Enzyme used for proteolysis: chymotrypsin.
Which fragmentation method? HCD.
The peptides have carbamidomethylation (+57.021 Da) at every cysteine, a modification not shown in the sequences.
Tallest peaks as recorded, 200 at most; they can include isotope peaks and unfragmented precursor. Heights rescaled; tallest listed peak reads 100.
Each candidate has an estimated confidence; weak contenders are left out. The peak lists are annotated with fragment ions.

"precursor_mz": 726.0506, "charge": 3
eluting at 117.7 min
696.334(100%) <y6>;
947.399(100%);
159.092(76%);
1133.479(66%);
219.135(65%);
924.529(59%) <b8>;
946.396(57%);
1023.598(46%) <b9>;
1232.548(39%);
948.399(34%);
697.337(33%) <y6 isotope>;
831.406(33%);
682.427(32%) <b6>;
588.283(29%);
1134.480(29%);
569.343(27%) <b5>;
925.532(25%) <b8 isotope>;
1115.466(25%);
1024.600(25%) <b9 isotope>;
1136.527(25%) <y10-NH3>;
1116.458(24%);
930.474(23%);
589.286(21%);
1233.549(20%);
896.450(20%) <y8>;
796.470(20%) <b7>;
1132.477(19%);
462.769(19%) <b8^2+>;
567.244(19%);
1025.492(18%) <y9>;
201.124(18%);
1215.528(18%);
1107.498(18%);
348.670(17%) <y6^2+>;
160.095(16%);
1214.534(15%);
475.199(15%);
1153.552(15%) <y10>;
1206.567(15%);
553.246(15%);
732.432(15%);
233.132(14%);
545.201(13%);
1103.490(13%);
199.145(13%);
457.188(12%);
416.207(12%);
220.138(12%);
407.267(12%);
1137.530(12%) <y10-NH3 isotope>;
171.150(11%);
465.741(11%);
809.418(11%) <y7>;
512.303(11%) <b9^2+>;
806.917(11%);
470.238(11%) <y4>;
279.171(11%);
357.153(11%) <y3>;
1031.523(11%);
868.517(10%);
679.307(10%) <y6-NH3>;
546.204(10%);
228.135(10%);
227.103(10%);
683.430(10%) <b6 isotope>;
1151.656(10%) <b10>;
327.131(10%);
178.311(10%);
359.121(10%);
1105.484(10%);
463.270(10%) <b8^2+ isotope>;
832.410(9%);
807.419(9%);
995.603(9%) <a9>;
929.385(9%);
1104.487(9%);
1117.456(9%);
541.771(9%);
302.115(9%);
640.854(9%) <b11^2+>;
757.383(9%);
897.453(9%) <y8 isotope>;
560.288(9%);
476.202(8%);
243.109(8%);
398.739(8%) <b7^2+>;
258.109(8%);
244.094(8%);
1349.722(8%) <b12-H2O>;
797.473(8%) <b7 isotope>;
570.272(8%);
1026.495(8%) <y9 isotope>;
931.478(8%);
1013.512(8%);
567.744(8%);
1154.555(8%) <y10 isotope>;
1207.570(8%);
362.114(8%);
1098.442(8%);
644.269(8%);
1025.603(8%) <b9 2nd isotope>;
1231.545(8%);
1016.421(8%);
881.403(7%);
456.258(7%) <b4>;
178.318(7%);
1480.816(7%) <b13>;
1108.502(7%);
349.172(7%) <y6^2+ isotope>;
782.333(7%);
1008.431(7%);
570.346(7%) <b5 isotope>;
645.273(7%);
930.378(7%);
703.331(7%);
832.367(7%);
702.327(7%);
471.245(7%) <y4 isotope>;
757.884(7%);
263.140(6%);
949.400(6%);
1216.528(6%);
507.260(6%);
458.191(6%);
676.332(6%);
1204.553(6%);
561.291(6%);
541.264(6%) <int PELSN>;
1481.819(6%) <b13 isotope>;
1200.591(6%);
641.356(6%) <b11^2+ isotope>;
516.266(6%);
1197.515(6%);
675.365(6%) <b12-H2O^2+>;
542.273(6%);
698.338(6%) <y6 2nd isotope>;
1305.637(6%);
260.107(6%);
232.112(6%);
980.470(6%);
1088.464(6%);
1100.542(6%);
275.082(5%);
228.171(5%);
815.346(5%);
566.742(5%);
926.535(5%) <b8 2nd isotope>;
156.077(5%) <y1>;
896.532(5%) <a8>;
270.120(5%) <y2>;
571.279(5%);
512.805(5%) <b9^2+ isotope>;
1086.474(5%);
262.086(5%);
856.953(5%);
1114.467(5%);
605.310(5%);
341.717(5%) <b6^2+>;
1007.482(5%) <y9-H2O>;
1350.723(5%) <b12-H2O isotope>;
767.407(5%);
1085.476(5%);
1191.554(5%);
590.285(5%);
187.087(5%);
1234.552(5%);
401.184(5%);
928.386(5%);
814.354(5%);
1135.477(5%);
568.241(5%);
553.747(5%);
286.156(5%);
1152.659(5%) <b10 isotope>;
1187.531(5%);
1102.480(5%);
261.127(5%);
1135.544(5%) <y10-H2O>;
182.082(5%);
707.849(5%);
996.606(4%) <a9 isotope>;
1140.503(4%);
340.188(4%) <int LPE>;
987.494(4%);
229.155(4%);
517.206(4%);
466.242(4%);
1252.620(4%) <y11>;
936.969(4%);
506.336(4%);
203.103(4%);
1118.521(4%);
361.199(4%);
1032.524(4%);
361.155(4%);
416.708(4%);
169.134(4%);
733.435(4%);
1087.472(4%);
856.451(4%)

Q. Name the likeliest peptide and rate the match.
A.
- RGIEILNQVQESLPELSNH - 99%

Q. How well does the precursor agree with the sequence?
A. By calculation the m/z is 726.0501, which means an error of +0.7 ppm.

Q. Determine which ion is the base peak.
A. The annotation at m/z 696.334 is y6, which stands for the last 6 residues (PELSNH), charge 1+.

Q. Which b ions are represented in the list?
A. b4, b5, b6, b7, b8, b9, b10, b11 and b13.

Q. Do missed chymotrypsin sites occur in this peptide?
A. Cleavage did not occur after L6 and L16; the total is 2.